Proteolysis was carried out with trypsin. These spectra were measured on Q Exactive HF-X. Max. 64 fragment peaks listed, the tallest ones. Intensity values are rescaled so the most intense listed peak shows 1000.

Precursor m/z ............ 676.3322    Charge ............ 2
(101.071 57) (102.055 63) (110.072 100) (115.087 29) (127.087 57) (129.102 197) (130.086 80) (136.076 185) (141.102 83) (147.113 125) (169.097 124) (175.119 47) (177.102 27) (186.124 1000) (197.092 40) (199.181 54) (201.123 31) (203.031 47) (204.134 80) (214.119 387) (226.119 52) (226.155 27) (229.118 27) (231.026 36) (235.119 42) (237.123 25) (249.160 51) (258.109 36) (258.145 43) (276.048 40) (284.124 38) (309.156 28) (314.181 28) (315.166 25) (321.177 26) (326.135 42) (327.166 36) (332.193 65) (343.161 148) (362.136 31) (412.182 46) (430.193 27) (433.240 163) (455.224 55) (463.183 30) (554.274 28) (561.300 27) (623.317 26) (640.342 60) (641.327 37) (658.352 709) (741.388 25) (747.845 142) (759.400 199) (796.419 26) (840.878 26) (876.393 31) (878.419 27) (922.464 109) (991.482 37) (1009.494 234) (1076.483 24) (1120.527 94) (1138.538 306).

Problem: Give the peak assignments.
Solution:
  147.11 y1
  204.13 y2
  332.19 y3
  433.24 y4
  561.30 y5
  658.35 y6
  759.40 y7
  922.46 y8
  1009.49 y9
  1138.54 y10
  214.12 b2
  343.16 b3
  430.19 b4
  129.10 y1-H2O
  130.09 y1-NH3
  314.18 y3-H2O
  640.34 y6-H2O
  641.33 y6-NH3
  741.39 y7-H2O
  991.48 y9-H2O
  1120.53 y10-H2O
  197.09 b2-NH3
  326.14 b3-NH3
  412.18 b4-H2O
  186.12 a2
  315.17 a3
  201.12 int(VE-CO)
  226.12 int(PQ)
  229.12 int(VE)
  309.16 int(TPQ-H2O)
  327.17 int(TPQ)
  455.22 int(PQTQ)
  101.07 imm Q
  102.06 imm E
  136.08 imm Y

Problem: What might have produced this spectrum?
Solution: NVESYTPQTQGK 90%

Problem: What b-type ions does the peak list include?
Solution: b2, b3 and b4.

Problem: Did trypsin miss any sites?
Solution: No missed cleavages.